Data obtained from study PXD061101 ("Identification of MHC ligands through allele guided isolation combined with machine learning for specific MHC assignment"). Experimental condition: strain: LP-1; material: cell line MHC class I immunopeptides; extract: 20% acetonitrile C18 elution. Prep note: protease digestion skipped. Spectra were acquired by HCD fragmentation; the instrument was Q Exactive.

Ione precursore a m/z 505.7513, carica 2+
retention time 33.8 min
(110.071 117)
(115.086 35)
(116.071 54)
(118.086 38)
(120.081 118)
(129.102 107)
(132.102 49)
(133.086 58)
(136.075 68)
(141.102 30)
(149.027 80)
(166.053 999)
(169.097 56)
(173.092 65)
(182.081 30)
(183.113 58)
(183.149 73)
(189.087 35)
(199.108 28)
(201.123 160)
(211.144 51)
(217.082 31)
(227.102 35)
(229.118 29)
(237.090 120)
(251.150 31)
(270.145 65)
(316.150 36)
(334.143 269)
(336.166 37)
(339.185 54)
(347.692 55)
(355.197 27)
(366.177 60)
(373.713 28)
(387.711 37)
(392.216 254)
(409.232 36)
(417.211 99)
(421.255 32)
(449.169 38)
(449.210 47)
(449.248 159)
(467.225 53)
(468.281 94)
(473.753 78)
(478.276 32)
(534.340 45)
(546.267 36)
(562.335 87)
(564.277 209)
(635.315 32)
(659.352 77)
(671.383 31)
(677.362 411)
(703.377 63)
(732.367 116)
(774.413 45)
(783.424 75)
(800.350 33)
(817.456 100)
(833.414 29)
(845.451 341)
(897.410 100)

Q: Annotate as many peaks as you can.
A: 166.053 -> y1 +M[Oxidation], 237.090 -> y2 +A, 334.143 -> y3 +P, 449.169 -> y4 +D, 897.410 -> y8, 449.210 -> y8^2+, 211.144 -> b2 +LP, 449.248 -> b4 +TH, 562.335 -> b5 +L, 677.362 -> b6 +D, 339.185 -> b6^2+, 774.413 -> b7 +P, 387.711 -> b7^2+, 845.451 -> b8 +A, 173.092 -> y2-64, 270.145 -> y3-64, 635.315 -> y6-64, 833.414 -> y8-64, 417.211 -> y8-64^2+, 659.352 -> b6-18, 183.149 -> a2, 421.255 -> a4, 534.340 -> a5, 817.456 -> a8, 473.753 -> parent-64^2+, 141.102 -> int(PA-28), 169.097 -> int(PA), 199.108 -> int(PT), 201.123 -> int(LD-28), 229.118 -> int(LD), 251.150 -> int(HL), 336.166 -> int(PTH), 366.177 -> int(HLD), 467.225 -> int(THLD), 564.277 -> int(PTHLD), 110.071 -> imm H

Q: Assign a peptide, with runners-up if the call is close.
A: LPTHLDPAM[Oxidation] 0.99

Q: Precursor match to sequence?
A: theoretical_mz=505.7524; error=-2.2 ppm.

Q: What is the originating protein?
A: Nuclear receptor corepressor 1 (NCOR1, O75376), residues 1564 to 1572.

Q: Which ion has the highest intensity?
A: Peak at m/z 166.053, assigned y1: the last residue (M), charge 1+.

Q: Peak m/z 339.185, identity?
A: At m/z 339.185: b6^2+, corresponding to the first 6 residues (LPTHLD), charge 2+.